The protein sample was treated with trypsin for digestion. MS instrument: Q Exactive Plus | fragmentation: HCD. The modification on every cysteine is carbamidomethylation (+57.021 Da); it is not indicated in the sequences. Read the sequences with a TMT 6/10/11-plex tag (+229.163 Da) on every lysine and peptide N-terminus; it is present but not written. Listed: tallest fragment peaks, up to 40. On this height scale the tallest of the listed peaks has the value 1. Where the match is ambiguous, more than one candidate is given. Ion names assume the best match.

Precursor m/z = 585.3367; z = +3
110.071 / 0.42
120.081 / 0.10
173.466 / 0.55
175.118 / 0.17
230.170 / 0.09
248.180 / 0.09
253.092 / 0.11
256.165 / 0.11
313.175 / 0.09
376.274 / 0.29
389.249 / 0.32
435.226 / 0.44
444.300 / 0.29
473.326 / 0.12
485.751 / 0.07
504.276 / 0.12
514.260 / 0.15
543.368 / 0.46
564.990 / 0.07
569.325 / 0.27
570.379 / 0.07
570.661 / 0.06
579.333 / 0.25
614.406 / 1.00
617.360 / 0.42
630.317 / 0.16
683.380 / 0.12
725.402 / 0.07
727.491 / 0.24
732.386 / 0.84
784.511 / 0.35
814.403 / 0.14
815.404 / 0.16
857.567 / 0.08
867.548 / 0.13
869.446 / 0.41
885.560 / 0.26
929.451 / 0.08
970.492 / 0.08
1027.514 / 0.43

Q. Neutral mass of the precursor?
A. Result 1752.988 Da; calc: (m/z − 1.00728) × 3.

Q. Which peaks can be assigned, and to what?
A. 110.071: Imm-H, 175.118: y1+, 230.170: whole tag, 253.092: int HD, 389.249: y3+, 435.226: y7++, 444.300: b2+, 485.751: y8++, 504.276: y4+, 514.260: y9++, 543.368: b3+, 569.325: b9++, 579.333: precursor-H2O+++, 614.406: b4+, 617.360: y5+, 683.380: b11++, 727.491: b5+, 732.386: y6+, 784.511: b6+, 857.567: a7+, 867.548: b7-H2O+, 869.446: y7+, 885.560: b7+, 970.492: y8+, 1027.514: y9+

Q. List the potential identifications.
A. TLVAIGTHDLDTIR
Conf.: near certain, 99%